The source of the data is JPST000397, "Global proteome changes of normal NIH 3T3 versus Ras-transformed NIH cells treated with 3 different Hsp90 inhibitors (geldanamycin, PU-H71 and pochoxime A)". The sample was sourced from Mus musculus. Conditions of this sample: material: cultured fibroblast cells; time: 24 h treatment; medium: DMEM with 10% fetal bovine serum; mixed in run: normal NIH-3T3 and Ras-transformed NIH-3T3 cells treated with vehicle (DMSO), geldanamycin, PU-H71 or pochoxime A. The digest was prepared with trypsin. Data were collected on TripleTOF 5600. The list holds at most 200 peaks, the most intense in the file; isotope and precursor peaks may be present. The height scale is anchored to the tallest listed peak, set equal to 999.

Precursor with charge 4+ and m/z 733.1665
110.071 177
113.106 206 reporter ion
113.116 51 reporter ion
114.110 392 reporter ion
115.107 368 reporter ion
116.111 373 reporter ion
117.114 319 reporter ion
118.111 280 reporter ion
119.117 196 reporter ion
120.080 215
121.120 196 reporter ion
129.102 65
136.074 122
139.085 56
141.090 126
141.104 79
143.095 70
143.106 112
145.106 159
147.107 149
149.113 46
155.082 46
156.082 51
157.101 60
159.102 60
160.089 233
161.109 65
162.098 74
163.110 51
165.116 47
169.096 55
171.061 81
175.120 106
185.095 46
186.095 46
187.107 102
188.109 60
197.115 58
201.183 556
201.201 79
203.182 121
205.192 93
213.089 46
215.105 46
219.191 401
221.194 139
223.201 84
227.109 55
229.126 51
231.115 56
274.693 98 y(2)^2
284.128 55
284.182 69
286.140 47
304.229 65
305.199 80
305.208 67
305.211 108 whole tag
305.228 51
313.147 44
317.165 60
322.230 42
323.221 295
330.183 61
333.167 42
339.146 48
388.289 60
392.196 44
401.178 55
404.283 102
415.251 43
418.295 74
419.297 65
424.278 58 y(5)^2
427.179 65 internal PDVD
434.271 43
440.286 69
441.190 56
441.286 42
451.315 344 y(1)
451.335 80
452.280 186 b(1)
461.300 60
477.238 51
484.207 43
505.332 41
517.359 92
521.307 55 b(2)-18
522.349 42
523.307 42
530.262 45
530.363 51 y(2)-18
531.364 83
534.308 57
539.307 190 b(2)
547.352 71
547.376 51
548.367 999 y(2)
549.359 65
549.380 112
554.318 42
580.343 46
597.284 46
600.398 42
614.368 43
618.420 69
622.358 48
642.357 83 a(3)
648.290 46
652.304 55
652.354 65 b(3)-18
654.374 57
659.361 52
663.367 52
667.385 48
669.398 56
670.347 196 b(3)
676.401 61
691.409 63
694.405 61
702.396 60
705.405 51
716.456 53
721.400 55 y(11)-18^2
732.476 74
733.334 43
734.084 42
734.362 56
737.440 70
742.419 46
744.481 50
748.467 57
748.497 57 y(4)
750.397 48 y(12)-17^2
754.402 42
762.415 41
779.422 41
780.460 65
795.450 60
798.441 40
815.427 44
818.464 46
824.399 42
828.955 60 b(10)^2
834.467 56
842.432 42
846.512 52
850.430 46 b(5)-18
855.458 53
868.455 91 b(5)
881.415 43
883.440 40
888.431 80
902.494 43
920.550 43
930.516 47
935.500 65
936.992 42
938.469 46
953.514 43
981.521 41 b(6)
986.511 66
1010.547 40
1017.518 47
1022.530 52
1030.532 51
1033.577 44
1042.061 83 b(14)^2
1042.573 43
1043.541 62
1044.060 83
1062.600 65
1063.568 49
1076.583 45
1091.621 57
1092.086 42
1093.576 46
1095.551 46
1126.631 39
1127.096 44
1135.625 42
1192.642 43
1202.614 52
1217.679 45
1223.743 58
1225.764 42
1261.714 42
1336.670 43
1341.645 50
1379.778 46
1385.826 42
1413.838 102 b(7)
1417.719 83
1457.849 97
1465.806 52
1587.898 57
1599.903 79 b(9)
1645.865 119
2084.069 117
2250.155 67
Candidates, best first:
* [iTRAQ8plex]-FSMPTLK[iTRAQ8plex]GEGPDVDVSLPK[iTRAQ8plex] - confident
PTMs: an iTRAQ 8-plex tag on the N-terminus, an iTRAQ 8-plex tag on K7 and an iTRAQ 8-plex tag on K19
Monoisotopic mass: 2928.6399 Da
Error: -1.0 ppm
Bond coverage: 12 of 18
Protein: AHNAK nucleoprotein (Ahnak, E9Q616)
Position in protein: 1133-1151
Species: Mus musculus
Precursor neutral mass: 2928.637 Da
Residues whose order the peaks leave open: P4-T5, G8-E9, P11-D14, S16-L17